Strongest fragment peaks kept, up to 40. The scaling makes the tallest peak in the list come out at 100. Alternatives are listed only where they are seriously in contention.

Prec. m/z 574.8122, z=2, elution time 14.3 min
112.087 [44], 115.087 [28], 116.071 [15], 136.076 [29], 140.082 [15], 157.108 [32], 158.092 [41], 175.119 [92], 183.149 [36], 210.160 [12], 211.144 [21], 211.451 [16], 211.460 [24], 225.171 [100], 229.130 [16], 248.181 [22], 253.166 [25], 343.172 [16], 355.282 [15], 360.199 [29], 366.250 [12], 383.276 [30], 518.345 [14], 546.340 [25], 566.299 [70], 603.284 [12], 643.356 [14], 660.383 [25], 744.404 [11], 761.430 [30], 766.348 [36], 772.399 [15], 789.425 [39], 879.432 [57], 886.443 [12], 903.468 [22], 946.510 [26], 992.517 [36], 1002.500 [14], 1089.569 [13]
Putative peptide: RIIYNENAR [almost certain, 99%]
PTMs: none | Elemental formula: C49H81N17O15 | Precursor mass error: +0.0 ppm | Cleavages seen: 8 of 8 | Measured neutral mass: 1147.610 Da | Order taken from the database: none
Annotation: 112.087 -> R-NH3 immonium; 136.076 -> Y immonium; 157.108 -> y1-H2O+; 158.092 -> y1-NH3+; 175.119 -> y1+; 229.130 -> y2-NH3+; 253.166 -> b2-NH3+; 343.172 -> y3-NH3+; 355.282 -> a3+; 360.199 -> y3+; 366.250 -> b3-NH3+; 383.276 -> b3+; 518.345 -> a4+; 546.340 -> b4+; 566.299 -> p-NH3++; 603.284 -> y5+; 643.356 -> b5-NH3+; 660.383 -> b5+; 761.430 -> a6+; 766.348 -> y6+; 772.399 -> b6-NH3+; 789.425 -> b6+; 879.432 -> y7+; 886.443 -> b7-NH3+; 903.468 -> b7+; 992.517 -> y8+

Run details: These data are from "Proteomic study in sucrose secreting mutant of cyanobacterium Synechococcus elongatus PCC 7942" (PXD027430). Sample from Synechococcus elongatus PCC 7942 = FACHB-805. Sample details: strain: PCC 7942. Protease used: trypsin. Acquired on Q Exactive HF.